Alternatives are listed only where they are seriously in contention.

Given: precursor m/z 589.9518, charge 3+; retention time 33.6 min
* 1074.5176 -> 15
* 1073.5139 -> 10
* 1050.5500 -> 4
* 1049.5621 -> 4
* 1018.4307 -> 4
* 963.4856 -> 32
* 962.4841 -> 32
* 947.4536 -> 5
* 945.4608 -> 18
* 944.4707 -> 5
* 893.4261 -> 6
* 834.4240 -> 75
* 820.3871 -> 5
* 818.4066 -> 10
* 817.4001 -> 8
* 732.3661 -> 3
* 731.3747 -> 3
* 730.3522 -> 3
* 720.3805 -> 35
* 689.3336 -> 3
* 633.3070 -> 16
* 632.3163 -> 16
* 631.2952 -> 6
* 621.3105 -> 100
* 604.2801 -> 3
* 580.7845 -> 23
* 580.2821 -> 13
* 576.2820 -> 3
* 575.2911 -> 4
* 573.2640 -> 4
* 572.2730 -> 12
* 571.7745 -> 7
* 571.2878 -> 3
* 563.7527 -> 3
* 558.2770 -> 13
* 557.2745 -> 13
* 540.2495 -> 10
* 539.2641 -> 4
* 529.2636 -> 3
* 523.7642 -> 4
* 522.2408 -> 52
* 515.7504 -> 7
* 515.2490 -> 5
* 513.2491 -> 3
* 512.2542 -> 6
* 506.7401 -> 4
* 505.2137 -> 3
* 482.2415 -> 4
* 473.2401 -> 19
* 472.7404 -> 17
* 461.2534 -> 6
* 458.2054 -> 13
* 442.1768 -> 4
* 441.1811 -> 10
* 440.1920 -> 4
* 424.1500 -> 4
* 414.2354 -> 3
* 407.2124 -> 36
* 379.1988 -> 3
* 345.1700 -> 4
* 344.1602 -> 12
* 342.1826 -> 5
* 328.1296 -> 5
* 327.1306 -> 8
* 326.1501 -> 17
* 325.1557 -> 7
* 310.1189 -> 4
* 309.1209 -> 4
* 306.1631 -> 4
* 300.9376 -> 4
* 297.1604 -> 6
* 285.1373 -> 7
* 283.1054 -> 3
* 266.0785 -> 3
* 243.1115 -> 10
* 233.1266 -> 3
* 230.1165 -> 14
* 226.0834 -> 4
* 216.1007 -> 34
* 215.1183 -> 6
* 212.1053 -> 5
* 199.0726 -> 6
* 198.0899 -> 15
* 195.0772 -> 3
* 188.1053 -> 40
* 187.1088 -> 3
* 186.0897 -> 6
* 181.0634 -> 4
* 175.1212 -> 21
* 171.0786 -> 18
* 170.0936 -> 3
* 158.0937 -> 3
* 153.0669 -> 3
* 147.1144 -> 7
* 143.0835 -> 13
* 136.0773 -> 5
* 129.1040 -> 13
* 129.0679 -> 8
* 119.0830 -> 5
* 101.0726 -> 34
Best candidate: KGEM(+15.99)INMESVGNGQTR with an M+1 precursor, very likely, 85%
Modified residues: oxidation on M4 | Chemical formula: C69H119N23O27S2 | Monoisotopic mass: 1765.8087 Da | Intensity explained: 13% | Bond coverage: 8 of 15 | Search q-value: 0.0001 | Organism: Leuconostoc gasicomitatum | Neutral mass: 1766.834 Da (M+1 peak) | Residues whose order the peaks leave open: K1-I5, G11-N12, G13-T15
Ion assignments: Imm-Q = 101.07 | y1 = 175.12 | y6 = 632.32 | y5-NH3 = 558.28 | b5-H2O = 557.27 | y8 = 818.41 | y4 = 461.25 | b3-H2O = 297.16 | y9 = 947.45 | b7 = 820.39 | b6^2 = 345.17 | b5 = 575.29 | b9-H2O = 1018.43 | b6 = 689.33 | y1-NH3 = 158.09 | y7 = 731.37

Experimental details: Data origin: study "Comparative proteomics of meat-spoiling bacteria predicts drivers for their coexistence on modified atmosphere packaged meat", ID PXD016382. Digestion: trypsin. Acquired on Q Exactive HF-X with HCD.